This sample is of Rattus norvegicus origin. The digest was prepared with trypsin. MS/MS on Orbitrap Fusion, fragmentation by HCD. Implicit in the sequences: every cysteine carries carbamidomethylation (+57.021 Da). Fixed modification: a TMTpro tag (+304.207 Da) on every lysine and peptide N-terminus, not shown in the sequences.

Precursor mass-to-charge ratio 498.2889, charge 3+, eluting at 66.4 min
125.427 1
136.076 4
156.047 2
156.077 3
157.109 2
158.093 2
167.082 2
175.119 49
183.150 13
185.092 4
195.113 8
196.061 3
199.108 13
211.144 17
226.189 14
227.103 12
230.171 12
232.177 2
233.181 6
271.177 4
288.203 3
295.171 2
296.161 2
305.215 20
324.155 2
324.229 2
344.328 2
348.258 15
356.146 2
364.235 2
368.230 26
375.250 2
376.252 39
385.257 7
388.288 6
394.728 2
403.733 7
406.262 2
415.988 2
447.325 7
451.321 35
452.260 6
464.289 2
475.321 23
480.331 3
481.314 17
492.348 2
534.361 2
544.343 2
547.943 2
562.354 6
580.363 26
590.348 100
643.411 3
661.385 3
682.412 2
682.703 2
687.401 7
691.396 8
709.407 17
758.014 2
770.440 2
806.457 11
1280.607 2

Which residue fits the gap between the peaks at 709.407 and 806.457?
The gap equals 97.050 and corresponds to proline (P), which has a residue mass of 97.053.

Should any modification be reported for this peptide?
No, nothing to report.

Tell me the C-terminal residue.
Lysine (K).

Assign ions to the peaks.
[(590.348, "b3"), (376.252, "b1"), (451.321, "y1"), (580.363, "y2"), (475.321, "b2"), (305.215, "whole tag"), (709.407, "y3"), (348.258, "a1"), (199.108, "int PE-CO"), (227.103, "int PE"), (806.457, "y4"), (195.113, "int PP"), (691.396, "y3-H2O"), (687.401, "b4"), (447.325, "a2"), (403.733, "y4++"), (562.354, "a3"), (452.260, "y5++"), (324.155, "int PPE"), (356.146, "int PEE"), (394.728, "y4-H2O++")]

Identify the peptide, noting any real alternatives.
AVDPPEEK
Conf.: 99%

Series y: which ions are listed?
y1, y2, y3, y4 and y5.

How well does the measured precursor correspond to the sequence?
Theory gives m/z 498.2883; the error is then +1.2 ppm.

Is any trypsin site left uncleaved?
No site was missed.

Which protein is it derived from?
Ankyrin 3 (Ank3, A0ABK0M8U1), residues 2723 to 2730.